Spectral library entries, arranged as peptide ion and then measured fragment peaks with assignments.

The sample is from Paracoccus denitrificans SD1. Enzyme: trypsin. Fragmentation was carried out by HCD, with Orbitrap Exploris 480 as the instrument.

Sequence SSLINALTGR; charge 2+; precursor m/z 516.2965
* 72.081/17
* 84.081/3
* 86.097/100 imm(L/I)
* 110.072/5
* 120.081/22
* 129.102/4
* 136.076/3
* 143.118/3
* 147.076/3 a2
* 147.113/3
* 159.092/4
* 169.133/4
* 171.113/3
* 173.129/6 int. SL-CO
* 175.071/7 b2
* 175.119/6 y1
* 197.128/2
* 199.180/7
* 201.123/6 int. SL
* 232.140/3 y2
* 270.144/22 b3-H2O
* 282.181/5
* 288.155/12 b3
* 333.188/6 y3
* 335.173/3
* 446.272/10 y4
* 447.228/5
* 560.315/5
* 561.319/5
* 614.327/3 y6-NH3
* 619.323/8
* 631.352/41 y6
* 732.405/7
* 744.435/21 y7
* 746.394/5
* 747.396/13
* 831.479/3
* 857.523/4 y8
* 917.500/4
* 918.506/5
Confidence in the match: very strong